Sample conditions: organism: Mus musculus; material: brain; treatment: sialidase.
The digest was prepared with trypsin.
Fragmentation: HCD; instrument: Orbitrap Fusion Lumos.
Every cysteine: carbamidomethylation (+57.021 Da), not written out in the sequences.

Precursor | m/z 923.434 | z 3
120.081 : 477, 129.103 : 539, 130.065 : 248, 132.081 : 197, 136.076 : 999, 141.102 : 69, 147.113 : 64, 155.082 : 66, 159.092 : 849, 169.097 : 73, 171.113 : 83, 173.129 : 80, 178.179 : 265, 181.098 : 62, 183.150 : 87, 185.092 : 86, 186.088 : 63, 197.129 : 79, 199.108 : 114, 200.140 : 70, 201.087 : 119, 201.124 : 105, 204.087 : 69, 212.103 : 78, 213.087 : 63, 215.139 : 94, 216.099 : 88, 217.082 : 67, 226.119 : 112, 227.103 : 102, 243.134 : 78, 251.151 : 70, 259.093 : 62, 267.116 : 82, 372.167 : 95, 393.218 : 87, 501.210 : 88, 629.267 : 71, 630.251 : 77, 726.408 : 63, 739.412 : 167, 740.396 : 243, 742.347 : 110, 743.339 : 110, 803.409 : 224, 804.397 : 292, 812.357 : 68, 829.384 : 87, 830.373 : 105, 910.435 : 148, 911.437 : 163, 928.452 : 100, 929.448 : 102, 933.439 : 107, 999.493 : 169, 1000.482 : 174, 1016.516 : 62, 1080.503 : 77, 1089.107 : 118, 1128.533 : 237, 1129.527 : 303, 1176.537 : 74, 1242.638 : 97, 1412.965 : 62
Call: AYHEQLSVAEITNACFEPAN[Deamidated]QM[Oxidation]VK selected as M+1
Reliability: moderate
Measured neutral mass: 2767.280 Da (M+1 peak)
Explained peaks:
120.081  immonium F
129.103  y1-H2O
136.076  immonium Y
147.113  y1
372.167  b3
393.218  y3
501.210  b4
629.267  b5
740.396  y7-CH4SO
742.347  b6
804.397  y7
812.357  b7-NH3
829.384  b7
910.435  b8-H2O
911.437  b8-H2O M+1
928.452  b8
929.448  b8 M+1
933.439  y8
999.493  b9
1080.503  y9
1128.533  b10
1129.527  b10 M+1
1176.537  y10-CH4SO